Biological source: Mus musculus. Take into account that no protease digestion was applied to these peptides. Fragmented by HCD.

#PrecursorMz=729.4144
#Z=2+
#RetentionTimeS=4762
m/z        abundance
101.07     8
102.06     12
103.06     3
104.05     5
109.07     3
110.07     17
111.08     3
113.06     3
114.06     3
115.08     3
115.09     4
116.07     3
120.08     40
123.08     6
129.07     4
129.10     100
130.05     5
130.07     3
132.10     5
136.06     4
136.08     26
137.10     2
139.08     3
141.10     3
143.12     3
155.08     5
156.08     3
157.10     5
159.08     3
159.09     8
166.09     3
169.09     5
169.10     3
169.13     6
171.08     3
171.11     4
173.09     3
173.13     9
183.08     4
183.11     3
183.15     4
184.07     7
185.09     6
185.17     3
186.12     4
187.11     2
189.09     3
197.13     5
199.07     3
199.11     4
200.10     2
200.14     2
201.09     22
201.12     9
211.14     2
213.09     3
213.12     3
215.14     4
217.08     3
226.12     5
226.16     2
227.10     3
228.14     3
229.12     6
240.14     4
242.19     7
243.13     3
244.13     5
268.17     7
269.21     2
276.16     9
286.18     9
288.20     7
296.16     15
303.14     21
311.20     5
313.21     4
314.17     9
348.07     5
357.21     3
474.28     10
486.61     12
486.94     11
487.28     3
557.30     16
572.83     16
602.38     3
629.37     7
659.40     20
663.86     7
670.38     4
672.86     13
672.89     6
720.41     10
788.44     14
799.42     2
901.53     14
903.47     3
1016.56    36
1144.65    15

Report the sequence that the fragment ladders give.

In neutral form, the 2+ precursor at m/z 729.4144 has a mass of 1456.814 Da.

The y series goes from the C-terminus, and its starting value is water plus a proton (19.018):
y1 132.10: +113.08 = L/I
y2 288.20: +156.10 = R
y3 474.28: +186.08 = W
y4 602.38: +128.10 = K
y5 659.40: +57.02 = G
y6 788.44: +129.04 = E
y7 901.53: +113.09 = L/I
y8 1016.56: +115.03 = D
y9 1144.65: +128.09 = K
The whole peptide (MH+) lies 313.17 above the last y ion, matching a gap (residues unknown)

b ladder as read from the N-terminus, with a proton (1.007) as the base:
b1 114.06: +113.05 = A with the terminal +42.01
b2 201.09: +87.03 = S
b3 314.17: +113.08 = L/I
b5 557.30: +243.13 = a gap that fits D + K, or R + S (order open)
b6 670.38: +113.08 = L/I
b7 799.42: +129.04 = E

The matched sequence, (ac)-ASLKDLEGKWRL, has a theoretical mass of 1456.804 Da. The ladders do not distinguish L from I.

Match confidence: confident
Peak labels:
* 132.10 = y1
* 288.20 = y2
* 474.28 = y3
* 602.38 = y4
* 659.40 = y5
* 788.44 = y6
* 901.53 = y7
* 1016.56 = y8
* 1144.65 = y9
* 572.83 = y9²⁺
* 629.37 = y10²⁺
* 672.89 = y11²⁺
* 114.06 = b1
* 201.09 = b2
* 314.17 = b3
* 557.30 = b5
* 670.38 = b6
* 799.42 = b7
* 663.86 = b11²⁺
* 183.08 = b2-H2O
* 296.16 = b3-H2O
* 173.09 = a2
* 286.18 = a3
* 720.41 = precursor-H2O²⁺
* 357.21 = internal LKD
* 102.06 = imm E
* 159.09 = imm W